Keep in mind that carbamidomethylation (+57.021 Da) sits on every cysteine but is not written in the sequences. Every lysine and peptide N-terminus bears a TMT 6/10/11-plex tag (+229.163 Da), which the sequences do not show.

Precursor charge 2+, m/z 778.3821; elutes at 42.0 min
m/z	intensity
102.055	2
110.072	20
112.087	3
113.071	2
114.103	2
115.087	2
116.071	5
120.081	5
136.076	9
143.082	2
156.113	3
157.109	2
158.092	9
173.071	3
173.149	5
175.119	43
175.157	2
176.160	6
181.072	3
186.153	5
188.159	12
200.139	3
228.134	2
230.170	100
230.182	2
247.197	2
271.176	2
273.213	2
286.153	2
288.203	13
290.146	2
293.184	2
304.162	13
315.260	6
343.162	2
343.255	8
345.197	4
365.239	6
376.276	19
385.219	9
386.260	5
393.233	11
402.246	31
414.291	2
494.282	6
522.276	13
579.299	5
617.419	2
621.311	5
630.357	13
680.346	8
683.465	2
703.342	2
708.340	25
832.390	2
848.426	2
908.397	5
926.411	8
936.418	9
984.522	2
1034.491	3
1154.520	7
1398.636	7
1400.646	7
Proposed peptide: YEGEW[+31.9898]LDNLR, 0.90
PTMs: dioxidation on W5
Chemical formula: C66[13C]4H103N16[15N]O23
Theoretical neutral mass: 1554.7517 Da
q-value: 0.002
Taxon: Mus musculus
Measured neutral mass: 1554.750 Da
Fragment matches:
102.055	2	Imm-E
110.072	20	unassigned
112.087	3	Imm-R-17
113.071	2	unassigned
114.103	2	unassigned
115.087	2	unassigned
116.071	5	unassigned
120.081	5	unassigned
136.076	9	Imm-Y
143.082	2	unassigned
156.113	3	unassigned
157.109	2	y1-18
158.092	9	y1-17
173.071	3	unassigned
173.149	5	unassigned
175.119	43	y1
175.157	2	unassigned
176.160	6	unassigned
181.072	3	unassigned
186.153	5	unassigned
188.159	12	unassigned
200.139	3	internal NL-28
228.134	2	internal NL
230.170	100	whole tag
230.182	2	unassigned
247.197	2	unassigned
271.176	2	y2-17
273.213	2	unassigned
286.153	2	unassigned
288.203	13	y2
290.146	2	unassigned
293.184	2	unassigned
304.162	13	unassigned
315.260	6	unassigned
343.162	2	internal LDN
343.255	8	unassigned
345.197	4	unassigned
365.239	6	a1
376.276	19	unassigned
385.219	9	y3-17
386.260	5	unassigned
393.233	11	b1
402.246	31	y3
414.291	2	unassigned
494.282	6	a2
522.276	13	b2
579.299	5	b3
617.419	2	unassigned
621.311	5	unassigned
630.357	13	y5
680.346	8	a4
683.465	2	unassigned
703.342	2	unassigned
708.340	25	b4
832.390	2	unassigned
848.426	2	y6
908.397	5	b5-18
926.411	8	b5
936.418	9	unassigned
984.522	2	unassigned
1034.491	3	y8
1154.520	7	b7
1398.636	7	unassigned
1400.646	7	unassigned

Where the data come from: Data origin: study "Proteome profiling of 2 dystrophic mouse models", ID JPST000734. Biological source: Mus musculus. Recorded for this sample: strain: C57BL/6 background; material: tibialis anterior muscle; health: mixed: healthy and Duchenne muscular dystrophy models; time: 80 weeks of age; multiplexed genotypes: wild type, mdx, mdx52 (3 mice each); fraction: IEF fraction 22. Protease: trypsin. Instrument = Q Exactive; fragmentation = HCD.